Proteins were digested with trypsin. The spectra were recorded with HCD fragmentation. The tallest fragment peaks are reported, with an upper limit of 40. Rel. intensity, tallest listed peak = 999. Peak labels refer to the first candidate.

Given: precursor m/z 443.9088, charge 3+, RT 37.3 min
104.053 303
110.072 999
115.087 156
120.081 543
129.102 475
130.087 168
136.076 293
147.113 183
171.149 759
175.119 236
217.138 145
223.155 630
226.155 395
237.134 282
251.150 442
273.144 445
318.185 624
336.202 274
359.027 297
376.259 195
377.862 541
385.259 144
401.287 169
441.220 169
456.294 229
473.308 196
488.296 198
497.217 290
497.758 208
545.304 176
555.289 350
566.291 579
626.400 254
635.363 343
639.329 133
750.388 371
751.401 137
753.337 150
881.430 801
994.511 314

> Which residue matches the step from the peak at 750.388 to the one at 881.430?
With a residue mass of 131.040, methionine (M) matches the gap of 131.042.

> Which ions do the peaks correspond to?
- y1+ +K, 147.113
- y4+ +QRG, 488.296
- y5+ +F, 635.363
- y5++, 318.185
- y6+ +D, 750.388
- y7+ +M, 881.430
- y7++, 441.220
- y8+ +I, 994.511
- y8++, 497.758
- y9++ +H, 566.291
- y9+++, 377.862
- b3+ +VVH, 336.202
- y1-H2O+, 129.102
- y1-NH3+, 130.087
- b9-NH3++, 555.289
- a2+, 171.149
- internal-HI-CO, 223.155
- internal-VH, 237.134
- internal-HI, 251.150
- internal-HIMD, 497.217
- imm. M, 104.053
- imm. H, 110.072
- imm. F, 120.081

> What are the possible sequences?
VVHIMDFQRGK (very high)